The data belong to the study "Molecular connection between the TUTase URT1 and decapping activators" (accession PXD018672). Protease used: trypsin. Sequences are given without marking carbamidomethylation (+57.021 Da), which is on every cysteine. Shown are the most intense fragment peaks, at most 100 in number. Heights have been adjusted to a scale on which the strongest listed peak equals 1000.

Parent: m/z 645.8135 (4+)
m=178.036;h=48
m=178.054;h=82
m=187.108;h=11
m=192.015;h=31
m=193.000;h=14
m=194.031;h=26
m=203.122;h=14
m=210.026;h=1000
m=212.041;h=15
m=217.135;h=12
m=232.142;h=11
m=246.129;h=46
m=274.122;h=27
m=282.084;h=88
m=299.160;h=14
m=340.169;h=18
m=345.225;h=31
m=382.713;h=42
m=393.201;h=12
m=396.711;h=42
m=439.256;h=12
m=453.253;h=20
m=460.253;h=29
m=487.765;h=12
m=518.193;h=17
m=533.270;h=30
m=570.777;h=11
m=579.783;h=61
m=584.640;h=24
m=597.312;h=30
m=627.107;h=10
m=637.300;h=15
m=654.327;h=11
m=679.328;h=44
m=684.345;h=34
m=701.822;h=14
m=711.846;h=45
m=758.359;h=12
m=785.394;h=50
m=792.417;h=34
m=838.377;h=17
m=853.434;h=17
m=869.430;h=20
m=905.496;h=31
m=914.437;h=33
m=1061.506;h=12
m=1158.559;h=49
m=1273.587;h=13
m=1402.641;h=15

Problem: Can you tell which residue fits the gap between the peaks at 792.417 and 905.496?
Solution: The residue mass of leucine or isoleucine (L/I) is 113.084, which matches the gap of 113.079.

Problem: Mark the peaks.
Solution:
y2	232.14
y5++	299.16
b6++	340.17
y3	345.23
y7++	393.20
b7++	396.71
b8++	453.25
y4	460.25
internal CIED	518.19
b9++	533.27
y10-H2O++	570.78
y10++	579.78
y5	597.31
y11++	637.30
b11++	654.33
b6	679.33
y6	684.35
y12++	701.82
b12++	711.85
y13++	758.36
y7	785.39
b7	792.42
y14++	838.38
b8	905.50
y8	914.44
y9	1061.51
y10	1158.56
y11	1273.59
y12	1402.64

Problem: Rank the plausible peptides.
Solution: VGNDRHLICIEDPFETSHDLGR
Posterior probability: 0.99

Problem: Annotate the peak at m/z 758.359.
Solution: That's y13++ at m/z 758.359, in other words the last 13 residues (IEDPFETSHDLGR), charge 2+.

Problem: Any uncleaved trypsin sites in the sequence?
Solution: After R5; 1 in total.

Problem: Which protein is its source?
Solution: UTP:RNA uridylyltransferase 1 (URT1, O64642), residues 697 to 718 (not unique: other genes encoding it, 3).